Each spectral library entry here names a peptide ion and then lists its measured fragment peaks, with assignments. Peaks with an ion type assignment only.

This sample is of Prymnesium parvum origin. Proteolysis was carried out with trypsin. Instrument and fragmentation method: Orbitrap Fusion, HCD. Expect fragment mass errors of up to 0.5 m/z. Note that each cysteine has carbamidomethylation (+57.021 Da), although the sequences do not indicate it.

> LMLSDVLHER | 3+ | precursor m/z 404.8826
110.21 [7.9] <Imm-H>
175.17 [38.4] <y1>
217.13 [100.0] <a2>
221.60 [8.9] <y3^2+>
277.62 [5.8] <y4^2+>
304.07 [8.2] <y2>
327.10 [4.1] <y5^2+>
384.66 [4.3] <y6^2+>
424.24 [5.3] <y3-NH3>
428.41 [9.0] <y7^2+>
441.28 [24.3] <y3>
554.29 [14.1] <y4>
653.34 [21.3] <y5>
768.50 [6.6] <y6>
855.44 [19.9] <y7>
ID confidence: 99%

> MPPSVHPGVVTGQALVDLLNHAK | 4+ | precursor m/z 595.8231
201.18 [75.1] <a2>
218.27 [10.9] <y2>
229.11 [22.1] <b2>
355.23 [21.5] <y3>
469.25 [24.5] <y4>
582.41 [36.3] <y5>
690.52 [10.8] <y13^2+>
695.37 [25.1] <y6>
793.41 [18.9] <y7-NH3>
810.48 [100.0] <y7>
811.37 [13.6] <y7 iso1>
909.55 [94.8] <y8>
1022.48 [20.2] <y9>
1093.72 [25.9] <y10>
ID confidence: 99%

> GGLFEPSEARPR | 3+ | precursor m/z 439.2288
115.08 [8.1] <b2>
120.12 [71.1] <Imm-F>
157.17 [12.8] <y1-H2O>
175.13 [17.5] <y1>
228.12 [16.4] <b3>
272.18 [10.8] <y2>
358.29 [5.0] <y6^2+>
406.67 [100.0] <y7^2+>
471.38 [31.4] <y8^2+>
482.28 [9.8] <y4-NH3>
499.33 [7.1] <y4>
544.69 [49.4] <y9^2+>
715.33 [12.3] <y6>
795.42 [8.0] <y7-NH3>
812.47 [15.9] <y7>
ID confidence: 99%

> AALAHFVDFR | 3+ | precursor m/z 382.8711
110.08 [56.9] <Imm-H>
115.05 [24.1] <a2>
120.11 [26.8] <Imm-F>
143.07 [12.8] <b2>
157.10 [14.4] <y1-H2O>
175.11 [14.9] <y1>
304.19 [2.2] <y2-H2O>
305.19 [6.0] <y2-NH3>
322.21 [100.0] <y2>
536.35 [6.6] <y4>
683.34 [28.1] <y5>
820.50 [7.5] <y6>
ID confidence: 99%

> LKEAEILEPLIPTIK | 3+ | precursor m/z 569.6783
147.20 [8.8] <y1>
260.25 [8.5] <y2>
353.24 [7.9] <b3-H2O>
361.12 [17.9] <y3>
391.29 [64.9] <y7^2+>
425.29 [8.3] <b4-NH3>
440.27 [14.2] <y4-H2O>
458.27 [100.0] <y4>
553.38 [18.0] <y5-H2O or b5-H2O>
667.34 [9.0] <b6-NH3 or y6-NH3>
684.47 [60.7] <y6>
781.33 [40.6] <b14^2+ or y7>
797.49 [19.7] <b7 or y14^2+>
ID confidence: 99%